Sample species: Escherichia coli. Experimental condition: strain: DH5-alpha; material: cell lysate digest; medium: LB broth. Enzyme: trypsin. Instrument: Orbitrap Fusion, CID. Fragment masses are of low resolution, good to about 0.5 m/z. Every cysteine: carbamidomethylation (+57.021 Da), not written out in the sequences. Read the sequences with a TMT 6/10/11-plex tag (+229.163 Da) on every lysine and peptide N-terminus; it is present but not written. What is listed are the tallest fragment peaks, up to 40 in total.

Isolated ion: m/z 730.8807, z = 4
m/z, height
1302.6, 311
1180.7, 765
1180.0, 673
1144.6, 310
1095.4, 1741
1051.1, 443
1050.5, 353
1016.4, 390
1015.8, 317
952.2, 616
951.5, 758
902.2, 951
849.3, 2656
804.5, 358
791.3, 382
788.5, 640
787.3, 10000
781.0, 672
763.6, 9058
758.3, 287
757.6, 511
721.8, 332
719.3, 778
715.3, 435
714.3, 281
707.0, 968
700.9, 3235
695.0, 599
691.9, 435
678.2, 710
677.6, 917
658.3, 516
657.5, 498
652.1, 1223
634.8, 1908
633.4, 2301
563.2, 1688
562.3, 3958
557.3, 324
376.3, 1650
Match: VTPNMSTWRPCDQVESAVAWK
How sure: fairly confident, 90%
Mods: only the fixed ones
Calculated monoisotopic mass: 2919.4777 Da
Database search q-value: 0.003
Measured neutral mass: 2919.494 Da
Order not fixed by the main ion series: V1-R9, C11-Q13, E15-A17
Labelled peaks: 376.3 -> y1 | 562.3 -> y2 | 563.2 -> y2 iso1 | 633.4 -> y3 | 652.1 -> b9++ | 700.9 -> b10++ | 902.2 -> b13++ | 951.5 -> b14++ | 1050.5 -> b16-H2O++ | 1095.4 -> b17++ | 1144.6 -> b18++ | 1180.0 -> b19++ | 1302.6 -> b9